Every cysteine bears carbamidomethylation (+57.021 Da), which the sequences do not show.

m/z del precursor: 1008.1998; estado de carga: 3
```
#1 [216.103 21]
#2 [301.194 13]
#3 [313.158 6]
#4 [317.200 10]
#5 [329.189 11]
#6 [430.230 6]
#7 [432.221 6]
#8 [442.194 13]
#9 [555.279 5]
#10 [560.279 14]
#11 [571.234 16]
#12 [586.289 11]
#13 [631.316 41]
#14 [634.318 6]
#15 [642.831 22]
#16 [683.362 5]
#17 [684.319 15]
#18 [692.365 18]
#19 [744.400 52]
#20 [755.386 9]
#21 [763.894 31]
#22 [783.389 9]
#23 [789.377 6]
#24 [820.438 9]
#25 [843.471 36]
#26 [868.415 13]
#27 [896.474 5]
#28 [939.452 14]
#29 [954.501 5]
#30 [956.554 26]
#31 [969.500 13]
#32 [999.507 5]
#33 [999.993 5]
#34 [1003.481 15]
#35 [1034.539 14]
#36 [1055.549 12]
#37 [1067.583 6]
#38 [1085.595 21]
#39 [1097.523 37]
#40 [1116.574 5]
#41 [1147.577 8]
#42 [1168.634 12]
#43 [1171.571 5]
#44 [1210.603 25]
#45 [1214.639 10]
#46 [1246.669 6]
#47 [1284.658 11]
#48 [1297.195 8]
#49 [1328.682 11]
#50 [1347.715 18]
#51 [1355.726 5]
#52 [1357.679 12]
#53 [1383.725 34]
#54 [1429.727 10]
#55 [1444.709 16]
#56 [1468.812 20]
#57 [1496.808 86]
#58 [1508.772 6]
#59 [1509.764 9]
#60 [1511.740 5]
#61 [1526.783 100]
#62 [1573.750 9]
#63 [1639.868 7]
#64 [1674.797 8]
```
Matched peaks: 430.230: b5, 432.221: y4, 442.194: internal PTNE, 560.279: y5, 571.234: internal PTNEE, 586.289: b12++, 631.316: y6, 634.318: b13-NH3++, 642.831: b13++, 683.362: b14-H2O++, 684.319: internal PTNEEL, 692.365: b14++, 744.400: y7, 755.386: y14-NH3++, 763.894: y14++, 820.438: y15++, 843.471: y8, 896.474: b18-NH3++, 956.554: y9, 969.500: b19++, 1003.481: b10, 1067.583: y10-H2O, 1085.595: y10, 1171.571: b12, 1214.639: y11, 1246.669: y23++, 1284.658: b13, 1297.195: y24++, 1328.682: y12, 1347.715: y25++, 1355.726: a14, 1383.725: b14, 1429.727: y13, 1468.812: a15, 1496.808: b15, 1508.772: y14-H2O, 1509.764: y14-NH3, 1526.783: y14, 1639.868: y15
Peptide: SGAITTDNSRPALVIPTNEELVIAQDAAR - 0.99
Modified residues: none; Precursor mass error: +1.5 ppm; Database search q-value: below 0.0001; Neutral mass: 3021.578 Da; Residues whose order the peaks leave open: S1-I4, D7-R10, P11-A12, D26-R29
Another precursor seems to contribute: ASLATESFISAASFQETTR, 2+, precursor 1009.00. Ions: 868.415: y7, 939.452: y8, 1097.523: y10, 1210.603: y11, 1357.679: y12, 1444.709: y13, 1511.740: b15, 1573.750: y14, 1674.797: y15

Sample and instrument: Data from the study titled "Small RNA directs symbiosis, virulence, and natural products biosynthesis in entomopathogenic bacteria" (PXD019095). Sampled organism(s): Photorhabdus laumondii. Proteolysis was carried out with trypsin. Analysis was carried out on Q Exactive.